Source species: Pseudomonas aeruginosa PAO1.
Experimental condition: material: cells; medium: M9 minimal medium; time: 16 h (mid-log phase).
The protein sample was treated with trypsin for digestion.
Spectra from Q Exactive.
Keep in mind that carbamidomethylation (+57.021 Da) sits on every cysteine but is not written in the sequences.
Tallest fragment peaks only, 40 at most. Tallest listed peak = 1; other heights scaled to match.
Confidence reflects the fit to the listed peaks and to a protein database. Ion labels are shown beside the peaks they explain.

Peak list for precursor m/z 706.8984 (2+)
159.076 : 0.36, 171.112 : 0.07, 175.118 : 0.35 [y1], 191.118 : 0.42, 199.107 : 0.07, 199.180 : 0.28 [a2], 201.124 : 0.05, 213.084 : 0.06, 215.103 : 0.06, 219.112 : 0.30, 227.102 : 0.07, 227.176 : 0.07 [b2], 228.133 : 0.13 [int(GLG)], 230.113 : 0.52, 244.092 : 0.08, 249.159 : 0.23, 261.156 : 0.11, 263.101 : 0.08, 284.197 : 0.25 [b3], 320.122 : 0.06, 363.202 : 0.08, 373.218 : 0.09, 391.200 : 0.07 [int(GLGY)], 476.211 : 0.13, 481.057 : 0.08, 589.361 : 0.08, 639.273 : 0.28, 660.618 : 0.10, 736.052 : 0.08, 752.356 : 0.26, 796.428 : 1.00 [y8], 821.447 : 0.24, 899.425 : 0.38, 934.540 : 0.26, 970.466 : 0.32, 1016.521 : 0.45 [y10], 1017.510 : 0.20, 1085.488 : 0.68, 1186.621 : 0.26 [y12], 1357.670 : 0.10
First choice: LIGLGYPGGPEIAR (confidence 90%)
Calculated monoisotopic mass: 1411.7823 Da; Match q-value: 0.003; Source protein: tRNA N6-adenosine threonylcarbamoyltransferase (tsaD, Q9I5V7); Organism: Pseudomonas aeruginosa